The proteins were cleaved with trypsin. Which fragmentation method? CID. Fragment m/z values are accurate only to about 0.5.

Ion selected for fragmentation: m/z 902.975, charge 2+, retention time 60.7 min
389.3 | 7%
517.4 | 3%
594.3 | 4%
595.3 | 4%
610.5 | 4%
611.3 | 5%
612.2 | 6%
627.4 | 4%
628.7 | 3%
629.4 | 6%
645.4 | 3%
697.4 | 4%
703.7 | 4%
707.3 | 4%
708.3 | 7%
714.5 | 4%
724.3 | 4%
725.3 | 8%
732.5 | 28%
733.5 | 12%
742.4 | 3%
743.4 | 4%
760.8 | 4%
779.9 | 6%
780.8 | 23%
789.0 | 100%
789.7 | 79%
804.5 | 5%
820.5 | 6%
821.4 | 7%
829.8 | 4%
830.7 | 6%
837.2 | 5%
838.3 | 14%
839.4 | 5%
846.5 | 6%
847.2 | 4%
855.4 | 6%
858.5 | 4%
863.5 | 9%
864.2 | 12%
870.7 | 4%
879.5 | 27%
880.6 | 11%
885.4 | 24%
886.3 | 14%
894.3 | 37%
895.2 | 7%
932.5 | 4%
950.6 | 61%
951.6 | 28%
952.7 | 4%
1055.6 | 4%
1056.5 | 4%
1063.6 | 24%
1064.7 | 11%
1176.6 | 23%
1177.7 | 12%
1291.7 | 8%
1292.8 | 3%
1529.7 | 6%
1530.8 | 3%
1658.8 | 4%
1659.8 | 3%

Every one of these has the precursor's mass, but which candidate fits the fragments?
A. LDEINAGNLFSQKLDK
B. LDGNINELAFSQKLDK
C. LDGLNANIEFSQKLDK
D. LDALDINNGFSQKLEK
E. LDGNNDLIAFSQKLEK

Candidate E: LDGNNDLIAFSQKLEK.

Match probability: 99%
Fragment annotation: 389.3 -> y3, 517.4 -> y4, 645.4 -> y5, 732.5 -> y6, 879.5 -> y7, 950.6 -> y8, 1063.6 -> y9, 1176.6 -> y10, 1291.7 -> y11, 789.0 -> y14(2+), 846.5 -> y15(2+), 629.4 -> b6, 742.4 -> b7, 855.4 -> b8, 1529.7 -> b14, 1658.8 -> b15, 627.4 -> y5-H2O, 932.5 -> y8-H2O, 611.3 -> b6-H2O, 612.2 -> b6-NH3, 724.3 -> b7-H2O, 725.3 -> b7-NH3, 838.3 -> b8-NH3, 1055.6 -> b10-H2O, 1056.5 -> b10-NH3, 894.3 -> precursor-H2O(2+), 733.5 -> y6+i, 839.4 -> b8-NH3+i, 880.6 -> y7+i, 951.6 -> y8+i, 1064.7 -> y9+i, 1177.7 -> y10+i, 1292.8 -> y11+i, 1530.8 -> b14+i, 1659.8 -> b15+i